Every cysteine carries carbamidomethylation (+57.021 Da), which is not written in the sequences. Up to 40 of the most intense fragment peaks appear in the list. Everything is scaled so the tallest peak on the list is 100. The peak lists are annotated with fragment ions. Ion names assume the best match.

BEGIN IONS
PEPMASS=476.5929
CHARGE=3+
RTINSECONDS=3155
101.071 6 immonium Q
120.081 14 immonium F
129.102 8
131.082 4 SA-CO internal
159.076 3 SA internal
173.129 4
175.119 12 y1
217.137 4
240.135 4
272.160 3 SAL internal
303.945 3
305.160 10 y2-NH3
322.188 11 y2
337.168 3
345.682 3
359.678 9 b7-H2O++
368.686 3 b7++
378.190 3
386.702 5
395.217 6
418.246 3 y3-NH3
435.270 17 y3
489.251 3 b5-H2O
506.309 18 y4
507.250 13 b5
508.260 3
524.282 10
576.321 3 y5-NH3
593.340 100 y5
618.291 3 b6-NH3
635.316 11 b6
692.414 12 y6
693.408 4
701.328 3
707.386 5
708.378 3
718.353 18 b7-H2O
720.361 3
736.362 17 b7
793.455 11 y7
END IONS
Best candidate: KGSSFQTVSALFR
How sure: 0.99
PTMs: none
Monoisotopic mass: 1426.7569 Da
Error: +0.0 ppm
Bonds covered: 8 of 12
Observed mass: 1426.757 Da
Order not fixed by the main ion series: K1-F5

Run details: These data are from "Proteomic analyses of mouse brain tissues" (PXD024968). The sample was taken from Mus musculus. Peptides were produced with trypsin as the protease. Instrument: Q Exactive HF, HCD.